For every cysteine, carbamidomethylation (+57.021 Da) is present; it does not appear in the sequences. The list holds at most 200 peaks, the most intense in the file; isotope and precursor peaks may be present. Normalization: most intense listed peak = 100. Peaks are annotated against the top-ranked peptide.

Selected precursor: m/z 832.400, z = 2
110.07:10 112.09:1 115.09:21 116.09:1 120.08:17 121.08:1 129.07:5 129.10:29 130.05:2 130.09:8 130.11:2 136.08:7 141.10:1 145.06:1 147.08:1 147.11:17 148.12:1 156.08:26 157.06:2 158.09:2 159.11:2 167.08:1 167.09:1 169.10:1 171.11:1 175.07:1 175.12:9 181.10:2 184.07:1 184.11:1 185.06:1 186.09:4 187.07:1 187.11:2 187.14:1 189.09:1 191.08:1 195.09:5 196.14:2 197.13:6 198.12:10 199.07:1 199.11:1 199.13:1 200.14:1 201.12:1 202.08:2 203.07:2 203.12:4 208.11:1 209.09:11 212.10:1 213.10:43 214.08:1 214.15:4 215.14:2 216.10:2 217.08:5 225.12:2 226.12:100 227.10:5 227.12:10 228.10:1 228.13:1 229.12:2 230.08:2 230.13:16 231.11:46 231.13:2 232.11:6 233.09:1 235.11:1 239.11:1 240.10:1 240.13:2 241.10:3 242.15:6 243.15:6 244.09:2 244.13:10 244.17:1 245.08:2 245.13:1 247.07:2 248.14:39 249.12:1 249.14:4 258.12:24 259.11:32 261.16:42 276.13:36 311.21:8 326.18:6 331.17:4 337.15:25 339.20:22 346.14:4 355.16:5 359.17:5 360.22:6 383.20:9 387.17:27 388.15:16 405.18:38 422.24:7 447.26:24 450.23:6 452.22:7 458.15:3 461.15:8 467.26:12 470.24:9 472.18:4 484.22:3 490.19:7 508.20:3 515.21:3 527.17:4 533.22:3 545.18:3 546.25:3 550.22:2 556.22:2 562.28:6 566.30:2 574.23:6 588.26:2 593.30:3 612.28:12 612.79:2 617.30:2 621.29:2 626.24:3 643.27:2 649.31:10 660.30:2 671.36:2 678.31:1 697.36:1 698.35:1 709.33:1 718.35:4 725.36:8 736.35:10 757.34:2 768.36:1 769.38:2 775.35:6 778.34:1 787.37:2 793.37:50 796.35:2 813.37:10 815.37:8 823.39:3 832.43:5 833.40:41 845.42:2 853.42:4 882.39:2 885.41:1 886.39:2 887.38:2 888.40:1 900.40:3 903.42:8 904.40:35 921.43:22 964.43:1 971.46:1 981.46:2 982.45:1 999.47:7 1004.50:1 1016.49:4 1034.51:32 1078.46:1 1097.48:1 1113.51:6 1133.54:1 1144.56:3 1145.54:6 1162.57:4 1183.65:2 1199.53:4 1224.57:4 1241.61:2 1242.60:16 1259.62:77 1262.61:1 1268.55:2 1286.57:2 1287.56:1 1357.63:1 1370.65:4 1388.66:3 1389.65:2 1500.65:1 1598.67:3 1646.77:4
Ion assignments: 147.11 y1 +K, 261.16 y2 +N, 360.22 y3 +V, 447.26 y4 +S, 562.28 y5 +D, 649.31 y6 +S, 736.35 y7 +S, 793.37 y8 +G, 921.43 y9 +Q, 1034.51 y10 +I, 1162.57 y11 +Q, 1259.62 y12 +P, 1388.66 y13 +E, 276.13 b2 +QF, 405.18 b3 +E, 129.10 y1-H2O, 130.09 y1-NH3, 243.15 y2-H2O, 244.13 y2-NH3, 903.42 y9-H2O, 904.40 y9-NH3, 1016.49 y10-H2O, 1144.56 y11-H2O, 1145.54 y11-NH3, 1241.61 y12-H2O, 1242.60 y12-NH3, 1370.65 y13-H2O, 258.12 b2-H2O, 259.11 b2-NH3, 387.17 b3-H2O, 388.15 b3-NH3, 484.22 b4-H2O, 612.28 b5-H2O, 725.36 b6-H2O, 853.42 b7-H2O, 1199.53 b11-H2O, 1286.57 b12-H2O, 1500.65 b14-NH3, 248.14 a2, 823.39 parent-H2O(2+), 145.06 internal GS, 147.08 internal SS-CO, 157.06 internal SS-H2O, 159.11 internal SV-CO, 169.10 internal SV-H2O, 175.07 internal SS, 185.06 internal SD-H2O, 187.11 internal SV, 198.12 internal PQ-CO, 199.11 internal EP-CO, 203.07 internal SD, 209.09 internal EP-H2O, 214.15 internal QI-CO, 226.12 internal PQ, 227.10 internal EP, 242.15 internal QI, 337.15 internal EPQ-H2O, 339.20 internal PQI, 355.16 internal EPQ, 467.26 internal PQIQ, 120.08 F immonium, 121.08 F immonium iso1, 130.11 y1-H2O iso1, 148.12 y1 iso1, 199.13 internal PQ-CO iso1, 227.12 internal PQ iso1, 245.13 y2-NH3 iso1, 249.14 a2 iso1
Putative peptide: QFEPQIQGSSDSVNK - 0.99
Modified residues: none; Molecular formula: C70H110N20O27; Calculated monoisotopic mass: 1662.7849 Da; Share of listed intensity explained: 63%; Bonds covered: 13 of 14; Neutral mass: 1662.785 Da

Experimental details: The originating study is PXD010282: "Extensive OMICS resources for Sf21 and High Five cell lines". Organisms in this study: Spodoptera frugiperda and Trichoplusia ni. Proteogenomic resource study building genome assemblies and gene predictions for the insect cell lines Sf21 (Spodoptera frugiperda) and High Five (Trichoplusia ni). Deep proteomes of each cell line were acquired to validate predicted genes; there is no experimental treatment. Recorded for this sample: strain: Sf21; material: cells; extract: tryptic peptides, high pH reversed-phase prefractionated; method: MaxQuant Andromeda peak list, HCD FTMS. The sample was digested using trypsin. Multiply charged fragments may be listed at their singly charged m/z, since the data were charge-deconvoluted.